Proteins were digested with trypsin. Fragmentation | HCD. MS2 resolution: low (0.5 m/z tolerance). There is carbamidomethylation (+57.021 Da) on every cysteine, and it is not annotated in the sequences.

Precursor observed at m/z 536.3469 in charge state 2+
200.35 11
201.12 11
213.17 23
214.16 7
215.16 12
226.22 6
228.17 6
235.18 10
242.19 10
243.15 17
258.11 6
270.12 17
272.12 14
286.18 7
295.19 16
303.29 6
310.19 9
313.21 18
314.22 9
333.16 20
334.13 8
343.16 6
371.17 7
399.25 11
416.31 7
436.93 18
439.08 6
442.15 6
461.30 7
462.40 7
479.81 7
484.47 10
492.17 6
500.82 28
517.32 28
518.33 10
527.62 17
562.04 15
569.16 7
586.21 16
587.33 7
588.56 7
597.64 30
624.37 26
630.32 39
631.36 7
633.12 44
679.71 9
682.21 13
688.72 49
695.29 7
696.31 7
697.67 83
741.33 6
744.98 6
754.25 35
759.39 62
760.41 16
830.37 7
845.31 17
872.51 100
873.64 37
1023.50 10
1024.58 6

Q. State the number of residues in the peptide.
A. 9 amino acid residues.

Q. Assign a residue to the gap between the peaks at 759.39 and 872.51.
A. Between the peaks lies a gap of 113.12, matching leucine or isoleucine (L/I), for which the residue mass is 113.08.

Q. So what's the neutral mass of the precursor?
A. In daltons, 1070.679, from (m/z − 1.00728) × 2.

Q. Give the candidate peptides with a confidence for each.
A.
#1 AKLEITLKR	99%

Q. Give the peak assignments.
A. 286.18: y2-NH3, 295.19: b3-H2O, 303.29: y2, 313.21: b3, 371.17: y6-H2O²⁺, 399.25: y3-NH3, 416.31: y3, 436.93: y7²⁺, 442.15: b4, 500.82: y8²⁺, 517.32: y4, 518.33: y4 M+1, 527.62: parent-H2O²⁺, 630.32: y5, 631.36: y5 M+1, 759.39: y6, 760.41: y6 M+1, 872.51: y7, 873.64: y7 M+1

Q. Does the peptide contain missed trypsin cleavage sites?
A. The missed-cleavage count is 2, with no cut after K2 and K8.

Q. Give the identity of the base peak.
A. Peak m/z 872.51 -> y7: the last 7 residues (LEITLKR), charge 1+.